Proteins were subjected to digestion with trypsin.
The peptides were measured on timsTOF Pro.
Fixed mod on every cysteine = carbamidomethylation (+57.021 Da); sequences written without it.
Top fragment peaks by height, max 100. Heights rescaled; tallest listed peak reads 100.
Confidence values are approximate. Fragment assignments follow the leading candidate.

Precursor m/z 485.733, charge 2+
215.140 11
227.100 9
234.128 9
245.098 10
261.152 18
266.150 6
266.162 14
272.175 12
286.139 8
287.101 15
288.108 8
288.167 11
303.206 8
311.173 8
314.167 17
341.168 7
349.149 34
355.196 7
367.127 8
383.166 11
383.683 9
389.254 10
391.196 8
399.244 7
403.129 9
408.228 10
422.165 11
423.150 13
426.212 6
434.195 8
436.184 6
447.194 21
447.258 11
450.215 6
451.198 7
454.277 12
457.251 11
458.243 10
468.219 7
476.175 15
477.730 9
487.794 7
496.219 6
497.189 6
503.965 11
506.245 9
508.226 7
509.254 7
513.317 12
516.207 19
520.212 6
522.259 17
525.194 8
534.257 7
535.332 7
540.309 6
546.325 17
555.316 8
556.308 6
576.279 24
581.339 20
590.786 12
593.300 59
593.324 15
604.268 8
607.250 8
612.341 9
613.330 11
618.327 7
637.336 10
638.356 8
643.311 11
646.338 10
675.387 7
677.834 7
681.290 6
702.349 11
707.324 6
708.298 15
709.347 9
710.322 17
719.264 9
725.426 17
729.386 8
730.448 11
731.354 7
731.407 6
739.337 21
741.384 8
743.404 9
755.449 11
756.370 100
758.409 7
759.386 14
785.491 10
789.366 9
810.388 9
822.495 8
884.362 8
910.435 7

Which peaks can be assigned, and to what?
{"y2 +NK": 261.152, "y3 +F": 408.228, "y4 +N": 522.259, "y5 +A": 593.300, "y6 +Y": 756.370, "b6": 710.322, "y3-NH3": 391.196, "y5-NH3": 576.279, "y6-NH3": 739.337, "internal YAN": 349.149, "internal YANF": 496.219}

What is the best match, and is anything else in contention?
DVYANFNK, 0.99

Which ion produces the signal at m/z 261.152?
The identity of the m/z 261.152 peak is y2: the last 2 residues (NK), charge 1+.

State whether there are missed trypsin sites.
No site was missed.

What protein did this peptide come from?
Nuclear control of ATPase protein 2 (nca2, O74963), residues 10 to 17.

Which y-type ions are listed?
y2, y3, y4, y5 and y6.